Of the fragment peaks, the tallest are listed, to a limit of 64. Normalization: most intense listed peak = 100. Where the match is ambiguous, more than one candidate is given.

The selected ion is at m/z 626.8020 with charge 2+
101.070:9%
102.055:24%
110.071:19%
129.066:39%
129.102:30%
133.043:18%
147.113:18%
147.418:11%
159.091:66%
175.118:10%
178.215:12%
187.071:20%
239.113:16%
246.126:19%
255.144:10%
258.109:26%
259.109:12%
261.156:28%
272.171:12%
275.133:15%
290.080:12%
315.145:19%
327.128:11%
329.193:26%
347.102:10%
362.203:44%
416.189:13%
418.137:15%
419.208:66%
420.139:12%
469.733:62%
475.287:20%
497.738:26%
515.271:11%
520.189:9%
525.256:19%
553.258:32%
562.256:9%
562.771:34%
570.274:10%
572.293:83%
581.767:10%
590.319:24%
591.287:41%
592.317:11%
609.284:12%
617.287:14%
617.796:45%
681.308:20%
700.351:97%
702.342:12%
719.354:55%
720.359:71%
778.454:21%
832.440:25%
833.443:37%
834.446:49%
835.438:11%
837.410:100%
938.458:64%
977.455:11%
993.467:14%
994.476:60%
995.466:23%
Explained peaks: 101.07 a2; 110.07 imm(H); 129.07 b2; 159.09 imm(W); 175.12 y1; 239.11 int(TH); 255.14 y2-NH3; 272.17 y2; 315.15 b3; 329.19 y3; 416.19 b4; 419.21 y7++; 469.73 y8++; 515.27 y4; 553.26 int(WTHQ); 562.77 y9++; 572.29 y5; 591.29 y10++; 617.80 parent-H2O++; 681.31 b6; 700.35 y6; 837.41 y7; 938.46 y8
Best match: AGWTHQGWGPR
Chance of being right: 0.99
Next best: none found
Modifications: none | Formula: C57H77N19O14 | Mass error: -0.2 ppm | Explained intensity: 50% | Backbone bonds with an ion: 10 of 10 | Neutral mass: 1251.589 Da | Order not shown by the fragments: none
Another precursor seems to contribute: AGEC(+57.02)IEDITNK, 2+, precursor 625.29. Ions: 147.11 y1; 258.11 b3; 261.16 y2; 362.20 y3; 418.14 b4; 475.29 y4; 590.32 y5; 719.35 y6; 832.44 y7

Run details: Sample conditions: run type: standard; material: synthetic tryptic peptide pool. The measurements used Orbitrap Fusion ETD as the mass spectrometer and HCD for fragmentation. These are synthetic peptides, not a digest.